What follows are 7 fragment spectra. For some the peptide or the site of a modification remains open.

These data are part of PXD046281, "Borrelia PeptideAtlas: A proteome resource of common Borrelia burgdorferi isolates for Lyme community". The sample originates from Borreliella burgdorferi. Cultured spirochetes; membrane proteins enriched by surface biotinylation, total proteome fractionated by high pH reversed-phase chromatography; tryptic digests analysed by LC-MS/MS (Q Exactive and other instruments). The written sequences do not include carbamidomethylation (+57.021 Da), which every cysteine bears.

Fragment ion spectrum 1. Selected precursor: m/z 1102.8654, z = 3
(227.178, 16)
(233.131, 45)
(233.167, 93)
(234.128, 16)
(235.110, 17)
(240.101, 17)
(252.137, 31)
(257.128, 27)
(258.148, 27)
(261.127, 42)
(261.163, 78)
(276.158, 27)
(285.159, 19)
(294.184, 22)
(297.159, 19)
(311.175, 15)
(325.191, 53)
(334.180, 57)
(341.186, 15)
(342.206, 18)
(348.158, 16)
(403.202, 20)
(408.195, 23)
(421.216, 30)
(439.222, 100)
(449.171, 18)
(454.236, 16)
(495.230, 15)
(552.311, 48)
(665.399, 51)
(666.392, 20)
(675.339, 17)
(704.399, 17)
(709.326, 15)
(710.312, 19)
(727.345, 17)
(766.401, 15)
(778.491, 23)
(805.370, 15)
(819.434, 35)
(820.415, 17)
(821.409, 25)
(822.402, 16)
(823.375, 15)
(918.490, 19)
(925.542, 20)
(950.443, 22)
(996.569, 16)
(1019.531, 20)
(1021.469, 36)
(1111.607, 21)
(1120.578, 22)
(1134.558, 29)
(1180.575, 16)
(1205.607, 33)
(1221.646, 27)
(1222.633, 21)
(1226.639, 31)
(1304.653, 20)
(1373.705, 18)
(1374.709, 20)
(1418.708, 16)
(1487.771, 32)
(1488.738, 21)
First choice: no confident match

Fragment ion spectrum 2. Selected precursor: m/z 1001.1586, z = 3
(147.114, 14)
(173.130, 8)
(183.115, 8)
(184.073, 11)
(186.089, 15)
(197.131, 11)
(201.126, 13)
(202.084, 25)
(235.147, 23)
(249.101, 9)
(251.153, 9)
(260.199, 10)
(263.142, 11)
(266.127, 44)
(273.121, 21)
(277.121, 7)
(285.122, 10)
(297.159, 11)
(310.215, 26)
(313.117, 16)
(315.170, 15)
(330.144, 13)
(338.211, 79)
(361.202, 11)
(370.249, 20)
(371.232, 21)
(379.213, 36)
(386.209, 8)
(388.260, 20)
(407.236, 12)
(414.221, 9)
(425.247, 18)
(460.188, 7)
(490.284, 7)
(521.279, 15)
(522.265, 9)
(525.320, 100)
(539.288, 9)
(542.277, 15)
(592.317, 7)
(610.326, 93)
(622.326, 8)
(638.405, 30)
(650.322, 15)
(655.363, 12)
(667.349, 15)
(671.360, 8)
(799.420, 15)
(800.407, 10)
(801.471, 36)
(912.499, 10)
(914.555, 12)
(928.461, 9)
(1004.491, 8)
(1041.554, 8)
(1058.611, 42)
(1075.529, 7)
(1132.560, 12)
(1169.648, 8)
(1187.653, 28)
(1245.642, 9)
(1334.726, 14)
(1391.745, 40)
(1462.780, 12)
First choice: unassigned

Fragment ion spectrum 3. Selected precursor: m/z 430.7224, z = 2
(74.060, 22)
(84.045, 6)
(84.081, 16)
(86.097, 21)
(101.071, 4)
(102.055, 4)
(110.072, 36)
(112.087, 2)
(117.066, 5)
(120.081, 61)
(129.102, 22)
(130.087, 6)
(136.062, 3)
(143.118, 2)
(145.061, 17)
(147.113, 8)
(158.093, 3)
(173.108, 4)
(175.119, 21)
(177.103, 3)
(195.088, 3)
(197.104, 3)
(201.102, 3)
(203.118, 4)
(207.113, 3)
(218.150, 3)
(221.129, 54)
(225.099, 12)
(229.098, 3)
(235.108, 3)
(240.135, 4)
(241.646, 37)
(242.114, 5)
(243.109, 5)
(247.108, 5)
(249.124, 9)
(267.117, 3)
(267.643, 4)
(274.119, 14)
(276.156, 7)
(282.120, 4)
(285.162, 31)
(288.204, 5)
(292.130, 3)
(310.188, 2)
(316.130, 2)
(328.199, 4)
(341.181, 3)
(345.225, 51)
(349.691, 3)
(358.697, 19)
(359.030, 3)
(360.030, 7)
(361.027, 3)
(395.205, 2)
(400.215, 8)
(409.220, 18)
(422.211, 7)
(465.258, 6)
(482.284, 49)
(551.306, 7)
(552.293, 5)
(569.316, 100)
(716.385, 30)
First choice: [Acetyl]-TFSHGIR selected as M+1
P(correct): 0.90
Elemental formula: C38H58N12O11 | Intensity explained: 67%
Peak labels:
175.119 y1
288.204 y2
345.225 y3
482.284 y4
241.646 y4^2
569.316 y5
285.162 y5^2
716.385 y6
358.697 y6^2
158.093 y1-NH3
328.199 y3-NH3
465.258 y4-NH3
551.306 y5-H2O
552.293 y5-NH3
276.156 y5-H2O^2
349.691 y6-H2O^2
195.088 HG internal
197.104 SH-CO internal
207.113 FS-CO internal
225.099 SH internal
235.108 FS internal
282.120 SHG internal
395.205 SHGI internal
74.060 immonium T
86.097 immonium L/I
110.072 immonium H
112.087 immonium R-NH3
120.081 immonium F

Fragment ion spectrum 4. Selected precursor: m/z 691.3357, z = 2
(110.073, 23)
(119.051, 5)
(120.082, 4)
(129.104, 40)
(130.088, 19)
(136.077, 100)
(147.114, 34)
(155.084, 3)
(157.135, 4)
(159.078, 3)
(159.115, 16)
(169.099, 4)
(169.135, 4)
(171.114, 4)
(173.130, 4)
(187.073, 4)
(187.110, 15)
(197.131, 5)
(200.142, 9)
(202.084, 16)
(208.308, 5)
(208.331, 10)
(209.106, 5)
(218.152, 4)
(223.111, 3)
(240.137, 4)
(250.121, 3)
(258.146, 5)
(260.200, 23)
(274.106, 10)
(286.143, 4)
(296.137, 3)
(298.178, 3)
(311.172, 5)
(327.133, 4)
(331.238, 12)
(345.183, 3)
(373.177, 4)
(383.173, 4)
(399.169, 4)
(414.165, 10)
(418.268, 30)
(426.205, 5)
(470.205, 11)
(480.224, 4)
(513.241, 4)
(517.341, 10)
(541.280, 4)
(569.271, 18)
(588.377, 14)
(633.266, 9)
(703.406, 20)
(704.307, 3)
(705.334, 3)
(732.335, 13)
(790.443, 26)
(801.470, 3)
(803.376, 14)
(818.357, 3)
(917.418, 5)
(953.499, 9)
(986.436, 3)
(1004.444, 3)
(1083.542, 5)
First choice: [Acetyl]-ANSNYSDAVSALK
P(correct): 0.99
Elemental formula: C58H92N16O23 | Intensity explained: 64%
Peak labels:
147.114 y1
260.200 y2
331.238 y3
418.268 y4
517.341 y5
588.377 y6
703.406 y7
790.443 y8
953.499 y9
129.104 y1-H2O
130.088 y1-NH3
159.078 SA internal
159.115 VS-CO internal
169.099 VS-H2O internal
171.114 AV internal
187.073 DA internal
187.110 VS internal
202.084 NS internal
240.137 AVS-H2O internal
258.146 AVS internal
274.106 SDA internal
286.143 DAV internal
373.177 SDAV internal
136.077 immonium Y

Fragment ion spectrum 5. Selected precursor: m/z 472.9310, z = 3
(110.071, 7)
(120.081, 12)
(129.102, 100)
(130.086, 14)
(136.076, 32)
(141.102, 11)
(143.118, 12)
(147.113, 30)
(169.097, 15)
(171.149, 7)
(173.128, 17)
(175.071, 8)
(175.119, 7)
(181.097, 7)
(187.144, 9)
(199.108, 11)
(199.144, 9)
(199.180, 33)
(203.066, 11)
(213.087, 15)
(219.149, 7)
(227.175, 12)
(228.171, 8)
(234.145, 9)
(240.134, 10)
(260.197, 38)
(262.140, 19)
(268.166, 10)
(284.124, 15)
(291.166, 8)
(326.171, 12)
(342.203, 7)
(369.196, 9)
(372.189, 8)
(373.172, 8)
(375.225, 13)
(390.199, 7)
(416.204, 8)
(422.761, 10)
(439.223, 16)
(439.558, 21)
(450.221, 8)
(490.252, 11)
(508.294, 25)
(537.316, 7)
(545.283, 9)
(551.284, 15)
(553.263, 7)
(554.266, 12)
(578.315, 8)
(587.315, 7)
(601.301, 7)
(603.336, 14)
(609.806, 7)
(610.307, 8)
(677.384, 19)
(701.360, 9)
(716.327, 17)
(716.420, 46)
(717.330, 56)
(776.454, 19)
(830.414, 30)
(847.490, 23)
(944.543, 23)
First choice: no reliable match

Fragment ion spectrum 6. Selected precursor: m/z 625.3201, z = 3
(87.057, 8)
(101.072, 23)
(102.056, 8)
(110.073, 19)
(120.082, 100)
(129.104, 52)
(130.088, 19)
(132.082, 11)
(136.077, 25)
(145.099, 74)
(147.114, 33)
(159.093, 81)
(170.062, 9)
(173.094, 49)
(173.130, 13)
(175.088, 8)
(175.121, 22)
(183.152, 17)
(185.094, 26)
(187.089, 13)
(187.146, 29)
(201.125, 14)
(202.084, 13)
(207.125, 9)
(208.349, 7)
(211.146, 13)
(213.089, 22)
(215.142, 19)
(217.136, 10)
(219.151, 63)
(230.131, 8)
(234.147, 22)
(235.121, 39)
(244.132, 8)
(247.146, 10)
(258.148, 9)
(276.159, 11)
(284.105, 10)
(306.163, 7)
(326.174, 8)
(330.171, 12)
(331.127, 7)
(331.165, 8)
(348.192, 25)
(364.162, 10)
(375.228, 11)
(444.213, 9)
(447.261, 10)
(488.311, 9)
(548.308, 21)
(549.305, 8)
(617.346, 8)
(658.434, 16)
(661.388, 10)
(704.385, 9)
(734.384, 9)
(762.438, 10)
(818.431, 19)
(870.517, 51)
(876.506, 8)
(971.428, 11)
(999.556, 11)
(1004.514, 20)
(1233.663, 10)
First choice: no peptide assigned

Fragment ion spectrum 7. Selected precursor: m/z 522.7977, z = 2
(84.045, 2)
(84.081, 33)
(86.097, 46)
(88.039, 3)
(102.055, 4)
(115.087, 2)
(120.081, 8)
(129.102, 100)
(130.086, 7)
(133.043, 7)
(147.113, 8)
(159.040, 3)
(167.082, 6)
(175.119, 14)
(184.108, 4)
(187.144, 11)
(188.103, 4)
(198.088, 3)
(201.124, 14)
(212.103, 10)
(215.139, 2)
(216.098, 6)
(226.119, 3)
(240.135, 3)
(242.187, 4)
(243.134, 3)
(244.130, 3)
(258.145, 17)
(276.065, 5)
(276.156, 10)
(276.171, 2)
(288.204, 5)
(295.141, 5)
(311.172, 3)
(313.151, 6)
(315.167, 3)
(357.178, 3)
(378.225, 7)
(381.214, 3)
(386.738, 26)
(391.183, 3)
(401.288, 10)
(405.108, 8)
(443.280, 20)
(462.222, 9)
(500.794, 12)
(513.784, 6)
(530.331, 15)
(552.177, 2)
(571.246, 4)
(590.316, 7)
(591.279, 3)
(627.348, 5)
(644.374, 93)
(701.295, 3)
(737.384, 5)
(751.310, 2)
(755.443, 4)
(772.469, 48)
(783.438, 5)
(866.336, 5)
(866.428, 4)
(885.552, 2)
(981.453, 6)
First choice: [Acetyl]-DIKNELIR selected as M+2
P(correct): 0.90
Elemental formula: C45H79N13O15 | Intensity explained: 52%
Peak labels:
175.119 y1
288.204 y2
401.288 y3
530.331 y4
644.374 y5
772.469 y6
386.738 y6^2
885.552 y7
443.280 y7^2
627.348 y5-NH3
755.443 y6-NH3
378.225 y6-NH3^2
381.214 b3-H2O
737.384 b6-H2O
243.134 a2
242.187 IK internal
357.178 NEL internal
84.045 immonium E-H2O
84.081 immonium K-NH3
86.097 immonium L/I
88.039 immonium D
102.055 immonium E